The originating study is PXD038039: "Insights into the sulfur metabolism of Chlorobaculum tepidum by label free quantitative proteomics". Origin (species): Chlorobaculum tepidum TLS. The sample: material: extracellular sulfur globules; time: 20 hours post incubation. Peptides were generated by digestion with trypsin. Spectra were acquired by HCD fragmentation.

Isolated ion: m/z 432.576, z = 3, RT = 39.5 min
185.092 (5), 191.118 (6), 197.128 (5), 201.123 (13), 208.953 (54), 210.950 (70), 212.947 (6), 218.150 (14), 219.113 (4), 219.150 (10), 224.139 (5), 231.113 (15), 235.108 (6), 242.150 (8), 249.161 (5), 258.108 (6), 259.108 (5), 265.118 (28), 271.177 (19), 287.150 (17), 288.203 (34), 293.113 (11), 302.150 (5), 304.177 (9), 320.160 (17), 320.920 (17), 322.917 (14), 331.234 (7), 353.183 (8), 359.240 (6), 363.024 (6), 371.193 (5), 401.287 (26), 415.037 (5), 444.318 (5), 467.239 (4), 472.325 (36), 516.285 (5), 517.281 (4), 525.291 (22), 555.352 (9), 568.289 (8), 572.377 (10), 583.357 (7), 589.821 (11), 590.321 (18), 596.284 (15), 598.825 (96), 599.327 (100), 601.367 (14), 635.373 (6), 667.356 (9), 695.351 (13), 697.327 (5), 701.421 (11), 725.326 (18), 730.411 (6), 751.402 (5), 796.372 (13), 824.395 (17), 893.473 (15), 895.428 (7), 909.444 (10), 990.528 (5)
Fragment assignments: 288.203 y2 +LR; 401.287 y3 +I; 472.325 y4 +A; 601.367 y5 +E; 730.411 y6 +E; 893.473 y7 +Y; 525.291 y8++ +R; 598.825 y9++ +F; 695.351 b5; 824.395 b6 +E; 895.428 b7 +A; 271.177 y2-NH3; 583.357 y5-H2O; 516.285 y8-H2O++; 589.821 y9-H2O++; 219.150 a2; 667.356 a5; 467.239 internal FRY; 596.284 internal FRYE; 599.327 y9++ M+1
Leading candidate: VFRYEEAILR (prob. 0.99)
Theoretical neutral mass: 1294.7034 Da | Backbone bonds with an ion: 8 of 9 | Organism: Chlorobaculum tepidum | Neutral mass: 1294.706 Da